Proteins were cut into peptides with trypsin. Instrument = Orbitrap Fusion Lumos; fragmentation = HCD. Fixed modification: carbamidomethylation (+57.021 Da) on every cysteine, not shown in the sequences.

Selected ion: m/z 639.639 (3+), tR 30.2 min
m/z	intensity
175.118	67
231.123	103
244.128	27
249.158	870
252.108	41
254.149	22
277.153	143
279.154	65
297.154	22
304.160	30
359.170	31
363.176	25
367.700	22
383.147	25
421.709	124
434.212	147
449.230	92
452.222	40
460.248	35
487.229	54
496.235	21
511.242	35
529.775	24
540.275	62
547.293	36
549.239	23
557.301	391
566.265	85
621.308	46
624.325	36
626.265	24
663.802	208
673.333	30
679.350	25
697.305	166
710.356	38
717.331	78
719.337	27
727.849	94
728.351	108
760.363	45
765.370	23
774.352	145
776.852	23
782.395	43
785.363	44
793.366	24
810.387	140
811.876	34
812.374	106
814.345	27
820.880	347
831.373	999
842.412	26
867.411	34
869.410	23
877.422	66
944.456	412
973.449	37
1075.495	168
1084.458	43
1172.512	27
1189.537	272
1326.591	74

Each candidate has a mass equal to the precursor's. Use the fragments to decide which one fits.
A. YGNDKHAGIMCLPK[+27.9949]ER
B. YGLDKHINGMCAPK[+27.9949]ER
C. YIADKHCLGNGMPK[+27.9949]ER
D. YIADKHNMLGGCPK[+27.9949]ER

YIADKHNMLGGCPK[+27.9949]ER, labeled D. Match counts for b and y ions: 6 for A, 6 for B, 13 for C and 23 for D.

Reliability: 90%
Peak identities: {"y1+": 175.118, "DK internal": 244.128, "a2+": 249.158, "HN internal": 252.108, "PK[+27.9949] internal": 254.149, "b2+": 277.153, "y4++": 279.154, "y2+": 304.160, "y5++": 359.170, "HNM internal": 383.147, "b7++": 421.709, "ADKH internal": 452.222, "y3+": 460.248, "b8++": 487.229, "KHNM internal": 511.242, "y4-NH3+": 540.275, "y4+": 557.301, "y11++": 663.802, "b6-H2O+": 710.356, "y5+": 717.331, "y12-NH3++": 719.337, "y12++": 727.849, "y12++ iso1": 728.351, "y6+": 774.352, "y13-NH3++": 776.852, "y13++": 785.363, "y14-H2O++": 811.876, "y14-NH3++": 812.374, "y7-NH3+": 814.345, "y14++": 820.880, "y7+": 831.373, "b7+": 842.412, "y15++": 877.422, "y8+": 944.456, "b8+": 973.449, "y9+": 1075.495, "y10-NH3+": 1172.512, "y10+": 1189.537, "y11+": 1326.591}